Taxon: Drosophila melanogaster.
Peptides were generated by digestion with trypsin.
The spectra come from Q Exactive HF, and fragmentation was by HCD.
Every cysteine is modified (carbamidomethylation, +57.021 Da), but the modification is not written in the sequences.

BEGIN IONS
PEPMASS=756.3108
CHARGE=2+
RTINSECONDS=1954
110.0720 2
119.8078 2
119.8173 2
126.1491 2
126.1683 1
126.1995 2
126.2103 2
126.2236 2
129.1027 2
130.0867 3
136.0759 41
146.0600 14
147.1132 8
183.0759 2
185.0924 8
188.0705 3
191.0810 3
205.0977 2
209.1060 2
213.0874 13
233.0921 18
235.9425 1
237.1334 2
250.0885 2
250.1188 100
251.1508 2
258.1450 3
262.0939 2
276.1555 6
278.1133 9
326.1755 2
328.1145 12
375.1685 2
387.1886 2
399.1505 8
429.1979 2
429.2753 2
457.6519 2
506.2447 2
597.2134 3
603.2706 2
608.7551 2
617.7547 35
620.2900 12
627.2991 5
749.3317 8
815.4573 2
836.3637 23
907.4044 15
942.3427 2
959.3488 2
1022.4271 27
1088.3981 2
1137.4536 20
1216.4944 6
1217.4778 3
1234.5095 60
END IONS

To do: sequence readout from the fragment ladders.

Neutral precursor mass: 1510.607 Da, from m/z 756.3108 at charge 2+.

The y ions, taken from the C-terminus, build up from water plus a proton (19.018):
y1 147.1132: +128.0954 = K
y2 276.1555: +129.0423 = E
y4 506.2447: +230.0892 = a gap (could be E + T, or M + V, in either order)
y5 620.2900: +114.0453 = N
y6 749.3317: +129.0417 = E
y7 836.3637: +87.0320 = S
y8 907.4044: +71.0407 = A
y9 1022.4271: +115.0227 = D
y10 1137.4536: +115.0265 = D
y11 1234.5095: +97.0559 = P
Subtract the last y ion from the whole peptide (MH+): 277.10 = a gap (could be N + Y, in either order)

From a start of one proton (1.007), the b ions read from the N-terminal end:
b2 278.1133: +277.1060 = a gap (could be N + Y, in either order)
b3 375.1685: +97.0552 = P

Putting the steps together: (277.1060 Da)PDDASEN(230.0892 Da)EK. This is not a full sequence.

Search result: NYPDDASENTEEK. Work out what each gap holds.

- NY: calculated 277.106, observed 277.1060
- TE: calculated 230.090, observed 230.0892
Whole peptide: calculated 1510.606 Da, measured 1510.607.

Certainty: 99%
Fragment ions:
250.1188	a2
1234.5095	y11
136.0759	imm Y
617.7547	y11 2+
1022.4271	y9
836.3637	y7
1137.4536	y10
907.4044	y8
213.0874	internal-PD
328.1145	internal-PDD
620.2900	y5
278.1133	b2
749.3317	y6
147.1132	y1
185.0924	internal-PD-CO
399.1505	internal-PDDA
1216.4944	y11-H2O
276.1555	y2
258.1450	y2-H2O
130.0867	y1-NH3
1217.4778	y11-NH3
129.1027	y1-H2O
506.2447	y4
608.7551	y11-H2O 2+
375.1685	b3
387.1886	y3-H2O